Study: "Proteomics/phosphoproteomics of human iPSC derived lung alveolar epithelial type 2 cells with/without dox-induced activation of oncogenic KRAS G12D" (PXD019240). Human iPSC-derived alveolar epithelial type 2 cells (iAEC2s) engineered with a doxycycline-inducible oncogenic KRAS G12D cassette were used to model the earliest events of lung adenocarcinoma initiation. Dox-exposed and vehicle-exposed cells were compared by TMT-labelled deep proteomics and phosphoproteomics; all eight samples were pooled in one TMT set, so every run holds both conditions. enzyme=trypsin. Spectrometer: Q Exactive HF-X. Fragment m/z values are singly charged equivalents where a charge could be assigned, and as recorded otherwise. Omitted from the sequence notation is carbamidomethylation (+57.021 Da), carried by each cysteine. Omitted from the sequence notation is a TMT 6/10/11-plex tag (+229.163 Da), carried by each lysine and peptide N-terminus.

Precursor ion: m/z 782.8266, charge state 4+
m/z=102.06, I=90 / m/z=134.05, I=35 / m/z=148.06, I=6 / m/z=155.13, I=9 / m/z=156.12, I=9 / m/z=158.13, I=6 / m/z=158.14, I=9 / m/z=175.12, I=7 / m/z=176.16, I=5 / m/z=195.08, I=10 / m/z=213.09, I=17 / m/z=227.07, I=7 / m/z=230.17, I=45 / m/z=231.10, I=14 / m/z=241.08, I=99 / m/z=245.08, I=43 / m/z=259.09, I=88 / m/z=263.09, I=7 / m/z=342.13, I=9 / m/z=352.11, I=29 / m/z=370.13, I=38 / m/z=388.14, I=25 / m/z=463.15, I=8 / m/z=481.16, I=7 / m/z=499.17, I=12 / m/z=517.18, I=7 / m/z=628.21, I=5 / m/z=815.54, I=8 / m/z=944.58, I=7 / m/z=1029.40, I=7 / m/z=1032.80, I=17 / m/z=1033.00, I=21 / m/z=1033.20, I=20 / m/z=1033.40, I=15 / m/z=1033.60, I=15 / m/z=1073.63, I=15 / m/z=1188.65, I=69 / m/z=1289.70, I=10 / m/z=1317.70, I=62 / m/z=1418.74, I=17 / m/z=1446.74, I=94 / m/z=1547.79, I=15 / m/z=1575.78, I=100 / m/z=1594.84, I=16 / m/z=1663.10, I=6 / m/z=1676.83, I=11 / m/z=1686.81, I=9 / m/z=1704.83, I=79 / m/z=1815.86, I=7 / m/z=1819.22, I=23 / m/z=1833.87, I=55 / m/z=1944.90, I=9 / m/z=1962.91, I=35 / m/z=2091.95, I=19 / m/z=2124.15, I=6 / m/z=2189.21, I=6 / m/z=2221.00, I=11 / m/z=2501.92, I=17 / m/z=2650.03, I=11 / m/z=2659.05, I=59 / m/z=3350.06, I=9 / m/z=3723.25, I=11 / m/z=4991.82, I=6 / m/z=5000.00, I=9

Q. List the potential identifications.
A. KVEEEDEEEEEEEEEEEEEED
Certainty: 99%

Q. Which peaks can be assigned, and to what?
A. 102.06 [imm(E)], 134.05 [y1], 230.17 [tag ion], 231.10 [EE-CO internal], 241.08 [EE-H2O internal], 245.08 [y2-H2O], 259.09 [EE internal], 263.09 [y2], 370.13 [EEE-H2O internal], 388.14 [EEE internal], 517.18 [EEEE internal], 815.54 [b3], 944.58 [b4], 1073.63 [b5], 1188.65 [b6], 1289.70 [a7], 1317.70 [b7], 1418.74 [a8], 1446.74 [b8], 1547.79 [a9], 1575.78 [b9], 1676.83 [a10], 1686.81 [b10-H2O], 1704.83 [b10], 1815.86 [b11-H2O], 1833.87 [b11], 1944.90 [b12-H2O], 1962.91 [b12], 2091.95 [b13], 2221.00 [b14]

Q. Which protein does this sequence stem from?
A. High mobility group protein B3 (HMGB3, O15347), residues 179 to 199.

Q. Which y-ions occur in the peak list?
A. y1 and y2.

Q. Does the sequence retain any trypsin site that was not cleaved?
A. 1, C-terminal to K1.